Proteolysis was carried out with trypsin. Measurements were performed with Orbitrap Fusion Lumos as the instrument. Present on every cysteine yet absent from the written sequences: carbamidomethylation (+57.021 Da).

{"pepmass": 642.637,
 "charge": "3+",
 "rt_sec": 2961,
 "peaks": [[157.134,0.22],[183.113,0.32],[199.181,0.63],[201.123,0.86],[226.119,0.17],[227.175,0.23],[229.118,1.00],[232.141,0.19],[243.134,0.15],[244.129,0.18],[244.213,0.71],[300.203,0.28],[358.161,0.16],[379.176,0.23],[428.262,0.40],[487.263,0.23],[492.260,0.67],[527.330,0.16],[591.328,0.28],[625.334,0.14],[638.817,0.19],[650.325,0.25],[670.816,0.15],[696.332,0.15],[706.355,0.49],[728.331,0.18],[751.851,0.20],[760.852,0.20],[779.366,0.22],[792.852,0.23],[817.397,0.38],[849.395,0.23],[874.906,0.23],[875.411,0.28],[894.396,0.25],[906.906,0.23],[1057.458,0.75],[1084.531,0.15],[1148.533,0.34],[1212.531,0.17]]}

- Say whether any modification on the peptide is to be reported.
  Yes; oxidation on M11 and oxidation on M15.

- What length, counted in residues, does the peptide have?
  It contains 17 residues.

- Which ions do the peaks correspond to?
  229.118: b2, 201.123: a2, 492.260: y4, 706.355: y6, 428.262: y4-CH4SO, 817.397: y15-CH4SO(2+), 1148.533: y11-CH4SO, 875.411: y16-CH4SO(2+) isotope, 591.328: y5, 874.906: y16-CH4SO(2+), 792.852: y14(2+), 849.395: y15(2+), 906.906: y16(2+), 379.176: y3, 760.852: y14-CH4SO(2+), 638.817: y12-CH4SO(2+), 232.141: y2, 728.331: y13(2+), 1212.531: y11, 527.330: y5-CH4SO, 358.161: internal DLE, 696.332: y13-CH4SO(2+), 670.816: y12(2+)

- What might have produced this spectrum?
  LDLEDKGTNSM(+15.99)DVLM(+15.99)GR
Probability correct: 0.99
Runners-up: n/a

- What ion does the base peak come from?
  Ion: b2. m/z: 229.118. Corresponds to the first 2 residues (LD), charge 1+.